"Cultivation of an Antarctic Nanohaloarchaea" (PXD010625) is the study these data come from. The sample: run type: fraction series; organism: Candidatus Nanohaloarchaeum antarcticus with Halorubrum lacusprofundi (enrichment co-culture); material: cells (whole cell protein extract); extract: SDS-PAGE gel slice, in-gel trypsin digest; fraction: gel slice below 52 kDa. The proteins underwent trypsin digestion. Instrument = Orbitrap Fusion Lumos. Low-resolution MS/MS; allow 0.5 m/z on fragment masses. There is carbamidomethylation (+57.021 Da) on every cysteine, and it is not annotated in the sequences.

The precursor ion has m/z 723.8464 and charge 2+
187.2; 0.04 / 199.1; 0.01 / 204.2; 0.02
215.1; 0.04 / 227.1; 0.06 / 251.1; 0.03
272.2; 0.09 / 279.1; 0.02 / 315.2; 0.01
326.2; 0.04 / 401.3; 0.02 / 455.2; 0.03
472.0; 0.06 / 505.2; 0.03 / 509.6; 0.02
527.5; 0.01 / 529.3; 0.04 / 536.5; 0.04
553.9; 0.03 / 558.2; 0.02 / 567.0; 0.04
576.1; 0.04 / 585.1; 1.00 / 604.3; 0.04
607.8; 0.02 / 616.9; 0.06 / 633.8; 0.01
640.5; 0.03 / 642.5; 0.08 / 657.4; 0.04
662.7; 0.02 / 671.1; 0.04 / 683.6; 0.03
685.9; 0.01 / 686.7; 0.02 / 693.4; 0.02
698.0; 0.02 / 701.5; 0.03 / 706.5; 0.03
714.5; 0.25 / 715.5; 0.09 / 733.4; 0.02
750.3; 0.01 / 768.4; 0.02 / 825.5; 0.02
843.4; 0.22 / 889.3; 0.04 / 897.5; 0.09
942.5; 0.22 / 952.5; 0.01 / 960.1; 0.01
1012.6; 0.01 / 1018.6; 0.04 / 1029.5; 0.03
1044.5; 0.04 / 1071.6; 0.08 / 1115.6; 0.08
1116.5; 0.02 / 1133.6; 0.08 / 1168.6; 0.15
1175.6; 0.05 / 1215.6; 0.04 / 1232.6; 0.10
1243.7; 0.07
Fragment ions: 272.2 y2 +PR, 401.3 y3 +E, 529.3 y4 +Q, 657.4 y5 +K, 714.5 y6 +G, 843.4 y7 +E, 942.5 y8 +V, 472.0 y8++, 1071.6 y9 +E, 536.5 y9++, 1168.6 y10 +P, 585.1 y10++, 642.5 y11++ +D, 279.1 b2 +YD, 505.2 b4 +PE, 604.3 b5 +V, 733.4 b6 +E, 1175.6 b10, 640.5 y5-NH3, 1029.5 b9-NH3, 251.1 a2, 1018.6 a9, 715.5 y6 M+1
Peptide candidates:
#1 YDPEVEGKQEPR, probability 99%
Monoisotopic mass: 1445.6787 Da
Precursor mass error: -0.3 ppm
Intensity explained: 66%
Precursor neutral mass: 1445.678 Da
Residues whose order the peaks leave open: P11-R12